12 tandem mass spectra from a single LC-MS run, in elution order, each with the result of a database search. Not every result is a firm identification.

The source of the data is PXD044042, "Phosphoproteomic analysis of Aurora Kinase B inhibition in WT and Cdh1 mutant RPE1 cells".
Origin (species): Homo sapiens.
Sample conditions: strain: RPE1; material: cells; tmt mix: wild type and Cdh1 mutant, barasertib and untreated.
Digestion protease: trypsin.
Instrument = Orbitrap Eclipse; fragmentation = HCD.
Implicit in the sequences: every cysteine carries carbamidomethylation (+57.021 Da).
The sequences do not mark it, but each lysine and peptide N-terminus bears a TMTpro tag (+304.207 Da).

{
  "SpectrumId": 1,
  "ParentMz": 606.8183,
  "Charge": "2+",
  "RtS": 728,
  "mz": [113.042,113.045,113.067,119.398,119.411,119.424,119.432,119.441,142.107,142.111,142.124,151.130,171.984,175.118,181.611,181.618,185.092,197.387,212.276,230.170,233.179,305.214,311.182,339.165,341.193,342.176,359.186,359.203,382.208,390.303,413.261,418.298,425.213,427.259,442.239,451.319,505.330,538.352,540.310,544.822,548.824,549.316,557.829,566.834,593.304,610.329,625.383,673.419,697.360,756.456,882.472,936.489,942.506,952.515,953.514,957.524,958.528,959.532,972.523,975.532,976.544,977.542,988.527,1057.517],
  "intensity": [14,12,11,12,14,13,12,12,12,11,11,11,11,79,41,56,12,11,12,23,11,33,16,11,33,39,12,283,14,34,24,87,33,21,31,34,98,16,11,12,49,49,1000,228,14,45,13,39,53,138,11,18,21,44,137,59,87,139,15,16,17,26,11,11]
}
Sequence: LSPAT[+79.9663]PSR
P(correct): 98%
Monoisotopic mass: 1211.6236 Da
Precursor error: -1.3 ppm
Bond coverage: 5 of 7
Species: Homo sapiens
Peak labels:
mz,ion
175.118,y1
185.092,internal-SP
305.214,intact tag
341.193,y3-H2O
342.176,y3-NH3
359.203,y3
390.303,a1
418.298,b1
442.239,y4-H3PO4
505.330,b2
557.829,precursor-H3PO4++
610.329,y6-H3PO4
673.419,b4
697.360,y7-H3PO4
756.456,b5-H3PO4

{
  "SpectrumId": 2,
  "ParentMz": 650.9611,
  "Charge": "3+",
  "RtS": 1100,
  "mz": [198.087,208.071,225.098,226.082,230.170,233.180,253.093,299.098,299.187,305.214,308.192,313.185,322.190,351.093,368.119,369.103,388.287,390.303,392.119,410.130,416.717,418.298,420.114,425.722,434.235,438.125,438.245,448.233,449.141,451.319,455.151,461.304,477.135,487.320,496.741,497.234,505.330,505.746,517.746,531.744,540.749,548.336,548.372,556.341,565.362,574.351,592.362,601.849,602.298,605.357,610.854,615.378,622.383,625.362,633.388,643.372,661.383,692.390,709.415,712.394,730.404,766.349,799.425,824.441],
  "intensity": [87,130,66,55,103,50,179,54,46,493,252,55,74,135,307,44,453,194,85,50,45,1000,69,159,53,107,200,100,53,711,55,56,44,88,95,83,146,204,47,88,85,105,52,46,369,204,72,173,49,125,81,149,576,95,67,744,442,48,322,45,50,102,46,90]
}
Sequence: LSSS[+79.9663]S[+79.9663]SNDSGNK
P(correct): 30%
Also possible: LSSS[+79.9663]SS[+79.9663]NDSGNK 30%; LSSSS[+79.9663]S[+79.9663]NDSGNK 25%
The doubt is over which residue is modified.
Species: Homo sapiens
Peak labels under the best match:
mz,ion
305.214,intact tag
390.303,a1
418.298,b1
451.319,y1
487.320,b2-H2O
505.330,b2
548.336,y2-NH3
565.362,y2
574.351,b3-H2O
592.362,b3
605.357,y3-NH3
622.383,y3
661.383,b4-H3PO4
692.390,y4-NH3
709.415,y4
824.441,y5

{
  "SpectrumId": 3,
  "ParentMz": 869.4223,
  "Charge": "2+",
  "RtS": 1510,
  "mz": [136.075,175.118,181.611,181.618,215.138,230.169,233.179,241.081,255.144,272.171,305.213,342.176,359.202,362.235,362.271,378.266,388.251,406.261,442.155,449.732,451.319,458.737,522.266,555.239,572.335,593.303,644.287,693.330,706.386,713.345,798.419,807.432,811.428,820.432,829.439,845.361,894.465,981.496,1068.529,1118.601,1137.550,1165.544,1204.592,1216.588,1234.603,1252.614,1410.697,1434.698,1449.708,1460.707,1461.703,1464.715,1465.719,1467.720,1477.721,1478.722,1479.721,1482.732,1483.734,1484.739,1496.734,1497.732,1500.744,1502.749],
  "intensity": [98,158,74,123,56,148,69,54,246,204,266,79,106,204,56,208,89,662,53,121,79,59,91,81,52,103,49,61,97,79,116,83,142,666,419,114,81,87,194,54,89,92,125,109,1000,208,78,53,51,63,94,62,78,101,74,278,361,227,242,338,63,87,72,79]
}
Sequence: TPS[+79.9663]SSSTLAYSPR
P(correct): 95%
Monoisotopic mass: 1736.8307 Da
Precursor error: -0.4 ppm
Bond coverage: 11 of 12
Species: Homo sapiens
Peak labels:
mz,ion
136.075,immonium Y
175.118,y1
215.138,internal-TL
255.144,y2-NH3
272.171,y2
305.213,intact tag
342.176,y3-NH3
359.202,y3
378.266,a1
406.261,b1
522.266,y4
572.335,b3-H3PO4
593.303,y5
706.386,y6
807.432,y7
820.432,precursor-H3PO4++
894.465,y8
981.496,y9
1068.529,y10
1118.601,b9-H3PO4
1137.550,y11-H3PO4
1234.603,y12-H3PO4

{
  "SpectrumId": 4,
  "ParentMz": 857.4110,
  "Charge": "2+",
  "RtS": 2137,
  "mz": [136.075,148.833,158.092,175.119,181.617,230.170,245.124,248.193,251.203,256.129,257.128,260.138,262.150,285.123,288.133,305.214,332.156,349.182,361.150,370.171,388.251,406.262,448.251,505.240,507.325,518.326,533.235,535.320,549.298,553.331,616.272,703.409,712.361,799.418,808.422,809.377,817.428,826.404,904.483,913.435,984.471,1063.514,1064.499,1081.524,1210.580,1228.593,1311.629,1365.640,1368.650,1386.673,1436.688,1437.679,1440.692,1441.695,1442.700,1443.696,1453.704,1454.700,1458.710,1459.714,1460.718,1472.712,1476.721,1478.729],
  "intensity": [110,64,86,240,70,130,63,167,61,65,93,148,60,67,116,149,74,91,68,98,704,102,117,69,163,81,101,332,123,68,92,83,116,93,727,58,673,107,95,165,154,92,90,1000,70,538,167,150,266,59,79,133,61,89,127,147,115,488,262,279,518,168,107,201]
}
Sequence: T[+79.9663]FPASNYTVSSR
P(correct): 99%
Monoisotopic mass: 1712.8096 Da
Precursor error: -1.2 ppm
Bond coverage: 11 of 11
Species: Homo sapiens
Peak labels:
mz,ion
136.075,immonium Y
158.092,y1-NH3
175.119,y1
245.124,y2-NH3
256.129,internal-PAS
262.150,y2
305.214,intact tag
332.156,y3-NH3
349.182,y3
370.171,internal-PASN
448.251,y4
533.235,internal-PASNY
535.320,b2-H3PO4
549.298,y5
703.409,b4-H3PO4
712.361,y6
808.422,precursor-H3PO4++
809.377,y7-NH3
826.404,y7
904.483,b6-H3PO4
913.435,y8
984.471,y9
1063.514,y10-H2O
1064.499,y10-NH3
1081.524,y10
1210.580,y11-H2O
1228.593,y11
1365.640,b9

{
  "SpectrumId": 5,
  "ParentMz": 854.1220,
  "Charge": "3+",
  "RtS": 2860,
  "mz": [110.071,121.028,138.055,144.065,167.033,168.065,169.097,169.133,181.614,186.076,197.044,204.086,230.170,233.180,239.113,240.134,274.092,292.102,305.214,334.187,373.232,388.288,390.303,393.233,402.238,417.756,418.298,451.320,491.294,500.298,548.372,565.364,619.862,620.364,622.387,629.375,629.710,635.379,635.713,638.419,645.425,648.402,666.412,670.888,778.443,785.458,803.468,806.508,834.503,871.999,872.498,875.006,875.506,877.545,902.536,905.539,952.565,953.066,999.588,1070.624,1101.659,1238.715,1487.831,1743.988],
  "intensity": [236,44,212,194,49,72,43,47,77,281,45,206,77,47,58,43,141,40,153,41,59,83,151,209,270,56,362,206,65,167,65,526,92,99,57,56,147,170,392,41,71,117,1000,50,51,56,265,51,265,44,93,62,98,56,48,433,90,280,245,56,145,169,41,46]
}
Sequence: STT[+79.9663]PPPAEPVSLPQEPPK
P(correct): 75%
Also possible: ST[+79.9663]TPPPAEPVSLPQEPPK 10%
The doubt is over which residue is modified.
Species: Homo sapiens
Peak labels under the best match:
mz,ion
305.214,intact tag
451.320,y1
491.294,y6-H2O++
500.298,y6++
548.372,y2
645.425,y3
902.536,y5
999.588,y6

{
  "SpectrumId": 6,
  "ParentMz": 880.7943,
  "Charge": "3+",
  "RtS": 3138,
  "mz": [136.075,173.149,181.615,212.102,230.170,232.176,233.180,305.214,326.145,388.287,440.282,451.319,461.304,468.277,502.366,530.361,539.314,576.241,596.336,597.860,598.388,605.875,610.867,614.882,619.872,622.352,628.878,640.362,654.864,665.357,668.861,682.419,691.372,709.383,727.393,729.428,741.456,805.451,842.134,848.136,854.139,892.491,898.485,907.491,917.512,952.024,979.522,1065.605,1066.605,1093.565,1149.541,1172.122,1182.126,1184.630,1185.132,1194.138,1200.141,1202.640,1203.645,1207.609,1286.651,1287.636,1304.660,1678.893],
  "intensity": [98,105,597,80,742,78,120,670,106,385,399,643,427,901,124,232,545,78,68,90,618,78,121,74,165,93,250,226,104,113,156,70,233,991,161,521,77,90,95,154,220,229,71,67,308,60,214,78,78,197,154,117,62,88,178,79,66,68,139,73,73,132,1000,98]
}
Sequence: YATS[+79.9663]PKPNNSYMFK
P(correct): 99%
Monoisotopic mass: 2639.3640 Da
Precursor error: -1.1 ppm
Bond coverage: 12 of 13
Species: Homo sapiens
Peak labels:
mz,ion
136.075,immonium Y
212.102,internal-PN
305.214,intact tag
326.145,internal-PNN
440.282,a1
451.319,y1
468.277,b1
502.366,internal-PK-CO
530.361,internal-PK
539.314,b2
576.241,internal-PNNSY
598.388,y2
619.872,b6-H3PO4++
622.352,b3-H2O
640.362,b3
668.861,b6++
709.383,b4-H3PO4
729.428,y3
741.456,internal-PKPN
848.136,precursor-H3PO4+++
892.491,y4
907.491,b11-H3PO4++
917.512,y10++
952.024,y11-H3PO4++
979.522,y5
1093.565,y6
1207.609,y7
1286.651,y8-H2O
1287.636,y8-NH3
1304.660,y8

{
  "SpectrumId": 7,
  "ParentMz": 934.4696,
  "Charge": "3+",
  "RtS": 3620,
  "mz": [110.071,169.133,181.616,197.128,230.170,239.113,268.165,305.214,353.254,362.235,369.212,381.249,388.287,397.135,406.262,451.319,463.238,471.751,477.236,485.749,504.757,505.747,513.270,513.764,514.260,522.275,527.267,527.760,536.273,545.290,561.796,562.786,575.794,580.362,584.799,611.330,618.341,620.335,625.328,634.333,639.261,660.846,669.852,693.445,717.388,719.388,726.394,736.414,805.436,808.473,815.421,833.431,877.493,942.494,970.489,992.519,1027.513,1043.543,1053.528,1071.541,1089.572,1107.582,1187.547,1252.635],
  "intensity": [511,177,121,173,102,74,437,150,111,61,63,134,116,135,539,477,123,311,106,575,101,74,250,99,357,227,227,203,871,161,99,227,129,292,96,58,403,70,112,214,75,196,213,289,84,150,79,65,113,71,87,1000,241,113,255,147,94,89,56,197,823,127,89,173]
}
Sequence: TPDTNHTPVALYPDS[+79.9663]DLEK
P(correct): 99%
Monoisotopic mass: 2800.3818 Da
Precursor error: +1.9 ppm
Bond coverage: 15 of 18
Species: Homo sapiens
Peak labels:
mz,ion
110.071,immonium H
169.133,internal-PV-CO
197.128,internal-PV
239.113,internal-HT
268.165,internal-PVA
305.214,intact tag
369.212,internal-TPVA
381.249,internal-PVAL
406.262,b1
451.319,y1
477.236,b6-NH3++
485.749,b6++
527.267,b7-H2O++
527.760,b7-NH3++
536.273,b7++
545.290,y7-H3PO4++
575.794,b8-H2O++
580.362,y2
584.799,b8++
618.341,b3
625.328,b9-H2O++
634.333,b9++
660.846,b10-H2O++
669.852,b10++
693.445,y3
717.388,b11-H2O++
719.388,b4
726.394,b11++
805.436,a5
808.473,y4
815.421,b5-H2O
833.431,b5
877.493,y5-H3PO4
942.494,a6
970.489,b6
992.519,y6-H3PO4
1043.543,y16-H3PO4++
1053.528,b7-H2O
1071.541,b7
1089.572,y7-H3PO4
1187.547,y7
1252.635,y8-H3PO4

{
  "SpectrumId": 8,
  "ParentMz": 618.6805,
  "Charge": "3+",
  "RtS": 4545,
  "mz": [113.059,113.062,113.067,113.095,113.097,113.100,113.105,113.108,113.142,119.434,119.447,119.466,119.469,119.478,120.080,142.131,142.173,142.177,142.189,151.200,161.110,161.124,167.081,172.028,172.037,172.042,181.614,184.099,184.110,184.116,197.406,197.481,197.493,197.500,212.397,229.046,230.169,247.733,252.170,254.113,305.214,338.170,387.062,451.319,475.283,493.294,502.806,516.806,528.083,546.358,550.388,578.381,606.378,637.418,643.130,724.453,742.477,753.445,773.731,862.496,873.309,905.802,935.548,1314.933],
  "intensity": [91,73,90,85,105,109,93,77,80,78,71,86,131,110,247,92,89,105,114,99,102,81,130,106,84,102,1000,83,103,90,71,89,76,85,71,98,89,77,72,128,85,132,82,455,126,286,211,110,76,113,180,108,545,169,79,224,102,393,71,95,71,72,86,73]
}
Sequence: STIFIS[+79.9663]PSSVK
P(correct): 99%
Monoisotopic mass: 1853.0197 Da
Precursor error: +0.0 ppm
Bond coverage: 7 of 10
Species: Homo sapiens
Peak labels:
mz,ion
120.080,immonium F
305.214,intact tag
451.319,y1
475.283,b2-H2O
493.294,b2
550.388,y2
578.381,a3
606.378,b3
637.418,y3
724.453,y4
753.445,b4
935.548,b6-H3PO4

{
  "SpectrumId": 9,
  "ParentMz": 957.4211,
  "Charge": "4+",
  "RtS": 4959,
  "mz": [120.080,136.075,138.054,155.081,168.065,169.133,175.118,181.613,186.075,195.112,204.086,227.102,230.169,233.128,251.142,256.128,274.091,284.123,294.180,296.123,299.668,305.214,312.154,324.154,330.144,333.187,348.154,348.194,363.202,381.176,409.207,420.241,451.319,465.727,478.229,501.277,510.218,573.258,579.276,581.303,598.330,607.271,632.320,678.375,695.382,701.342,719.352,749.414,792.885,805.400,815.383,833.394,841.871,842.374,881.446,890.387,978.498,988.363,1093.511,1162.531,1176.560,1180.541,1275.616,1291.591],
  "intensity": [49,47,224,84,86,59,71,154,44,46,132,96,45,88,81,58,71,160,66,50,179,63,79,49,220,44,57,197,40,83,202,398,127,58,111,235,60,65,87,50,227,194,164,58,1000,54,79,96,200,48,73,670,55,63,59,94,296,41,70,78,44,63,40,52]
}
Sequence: DPDSNPYSLLDTS[+79.9663]EPEPPVDS[+79.9663]EPGEPPPASAR
P(correct): 60%
Also possible: DPDSNPYSLLDT[+79.9663]SEPEPPVDS[+79.9663]EPGEPPPASAR 35%; DPDSNPYS[+79.9663]LLDTSEPEPPVDS[+79.9663]EPGEPPPASAR 5%
The doubt is over which residue is modified.
Species: Homo sapiens
Peak labels under the best match:
mz,ion
136.075,immonium Y
155.081,internal-PG
175.118,y1
195.112,internal-PP
227.102,internal-EP
251.142,y5++
256.128,internal-PAS
284.123,internal-EPG
294.180,internal-PPV
299.668,y6++
305.214,intact tag
312.154,internal-PVD
324.154,internal-PEP
330.144,internal-PYS-H2O
333.187,y3
348.154,internal-PYS
348.194,y7++
363.202,internal-PPPA
381.176,internal-PGEP
409.207,internal-PPVD
420.241,b1
478.229,internal-PGEPP
501.277,y5
581.303,y6-NH3
598.330,y6
632.320,b3
695.382,y7
701.342,b4-H2O
719.352,b4
792.885,y16-H3PO4++
805.400,a5
815.383,b5-H2O
833.394,b5
841.871,y16++
842.374,y16++ 13C
881.446,y9
978.498,y10
1093.511,b7
1162.531,b8-H2O
1176.560,y12-H3PO4
1180.541,b8
1275.616,b9-H2O
1291.591,y13-H3PO4

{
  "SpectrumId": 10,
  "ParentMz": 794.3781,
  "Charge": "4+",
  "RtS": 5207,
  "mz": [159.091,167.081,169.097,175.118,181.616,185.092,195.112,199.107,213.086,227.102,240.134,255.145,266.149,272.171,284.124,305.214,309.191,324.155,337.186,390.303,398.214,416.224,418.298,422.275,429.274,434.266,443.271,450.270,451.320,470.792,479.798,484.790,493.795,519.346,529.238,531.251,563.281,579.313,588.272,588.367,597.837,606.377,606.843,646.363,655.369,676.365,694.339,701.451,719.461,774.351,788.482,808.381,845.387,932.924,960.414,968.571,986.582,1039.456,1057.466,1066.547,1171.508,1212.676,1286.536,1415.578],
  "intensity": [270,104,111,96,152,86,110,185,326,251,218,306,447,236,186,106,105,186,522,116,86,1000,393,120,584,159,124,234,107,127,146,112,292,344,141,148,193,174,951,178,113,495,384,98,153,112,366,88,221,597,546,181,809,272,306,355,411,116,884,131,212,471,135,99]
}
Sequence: ITSIS[+79.9663]PTPEPPAALEDNPDAWGDGSPR
P(correct): 99%
Monoisotopic mass: 3173.4879 Da
Precursor error: -1.4 ppm
Bond coverage: 17 of 26
Species: Homo sapiens
Peak labels:
mz,ion
159.091,immonium W
167.081,internal-SP-H2O
169.097,internal-PA
175.118,y1
185.092,internal-SP
195.112,internal-PP
199.107,internal-PT
213.086,internal-PD
227.102,internal-PE
240.134,internal-PAA
255.145,y2-NH3
266.149,internal-PPA
272.171,y2
284.124,internal-PDA
305.214,intact tag
324.155,internal-PEP
337.186,internal-PPAA
390.303,a1
398.214,y4-H2O
416.224,y4
418.298,b1
450.270,internal-PPAAL
519.346,b2
529.238,y10++
531.251,y5
563.281,internal-PEPPAA
579.313,internal-PPAALE
588.272,y6
588.367,b3-H2O
606.377,b3
701.451,b4-H2O
719.461,b4
774.351,y7
788.482,b5-H3PO4
845.387,y8
932.924,y18++
960.414,y9
986.582,b7-H3PO4
1039.456,y10-H2O
1057.466,y10
1066.547,b7-H2O
1171.508,y11
1212.676,b9-H3PO4
1286.536,y12
1415.578,y13

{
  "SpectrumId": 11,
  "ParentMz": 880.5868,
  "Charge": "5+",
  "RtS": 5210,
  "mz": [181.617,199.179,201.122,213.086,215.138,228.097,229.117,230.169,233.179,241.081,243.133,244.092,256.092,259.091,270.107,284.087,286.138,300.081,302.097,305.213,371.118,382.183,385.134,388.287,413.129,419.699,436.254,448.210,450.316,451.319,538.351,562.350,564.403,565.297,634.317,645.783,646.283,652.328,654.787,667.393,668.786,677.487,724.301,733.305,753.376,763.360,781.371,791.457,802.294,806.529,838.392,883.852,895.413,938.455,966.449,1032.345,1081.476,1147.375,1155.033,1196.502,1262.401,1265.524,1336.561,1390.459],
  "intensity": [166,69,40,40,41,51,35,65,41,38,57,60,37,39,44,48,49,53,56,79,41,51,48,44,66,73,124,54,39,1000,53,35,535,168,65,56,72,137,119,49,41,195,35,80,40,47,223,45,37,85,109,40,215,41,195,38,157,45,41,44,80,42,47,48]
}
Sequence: MESEGGADDS[+79.9663]AEEGDLLDDDDNEDRGDDQLELIK
P(correct): 90%
Monoisotopic mass: 4397.8987 Da
Precursor error: -0.2 ppm
Bond coverage: 14 of 33
Species: Homo sapiens
Peak labels:
mz,ion
201.122,internal-DL-CO
215.138,internal-LE-CO
229.117,internal-DL
241.081,internal-EE-H2O
243.133,internal-LE
244.092,internal-NE
259.091,internal-EE
286.138,internal-GDL
302.097,internal-ADD
305.213,intact tag
436.254,b1
451.319,y1
564.403,y2
565.297,b2
634.317,b3-H2O
652.328,b3
677.487,y3
753.376,a4
763.360,b4-H2O
781.371,b4
806.529,y4
838.392,b5
895.413,b6
938.455,a7
966.449,b7
1081.476,b8
1155.033,y17++
1196.502,b9
1265.524,b10-H3PO4
1336.561,b11-H3PO4

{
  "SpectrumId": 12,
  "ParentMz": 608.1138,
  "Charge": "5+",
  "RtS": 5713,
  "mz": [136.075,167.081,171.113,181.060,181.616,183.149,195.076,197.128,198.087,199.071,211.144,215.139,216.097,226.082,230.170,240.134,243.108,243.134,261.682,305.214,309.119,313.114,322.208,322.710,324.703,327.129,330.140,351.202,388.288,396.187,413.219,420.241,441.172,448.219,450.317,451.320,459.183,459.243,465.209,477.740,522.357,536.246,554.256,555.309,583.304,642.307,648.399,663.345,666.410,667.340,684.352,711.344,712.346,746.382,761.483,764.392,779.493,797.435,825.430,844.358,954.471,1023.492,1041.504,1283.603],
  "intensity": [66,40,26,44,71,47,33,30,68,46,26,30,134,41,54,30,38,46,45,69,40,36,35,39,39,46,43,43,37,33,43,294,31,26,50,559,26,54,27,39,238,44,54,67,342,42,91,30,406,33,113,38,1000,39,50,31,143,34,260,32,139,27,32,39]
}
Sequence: DYEIESQNPLAS[+79.9663]PTNTLLGSAK
P(correct): 80%
Also possible: DYEIESQNPLASPTNT[+79.9663]LLGSAK 10%; DYEIESQNPLASPT[+79.9663]NTLLGSAK 10%
The doubt is over which residue is modified.
Species: Homo sapiens
Peak labels under the best match:
mz,ion
136.075,immonium Y
171.113,internal-LG
183.149,internal-PL-CO
197.128,internal-TL-H2O
198.087,internal-SQ-H2O
211.144,internal-PL
215.139,internal-TL
216.097,internal-SQ
243.108,internal-QN
243.134,internal-EI
261.682,y2++
305.214,intact tag
324.703,y4-H2O++
330.140,internal-SQN
420.241,b1
451.320,y1
459.183,internal-ESQN
522.357,y2
555.309,a2
583.304,b2
648.399,y4-H2O
666.410,y4
684.352,a3
712.346,b3
761.483,y5-H2O
779.493,y5
797.435,a4
825.430,b4
954.471,b5
1023.492,b6-H2O
1041.504,b6
1283.603,b8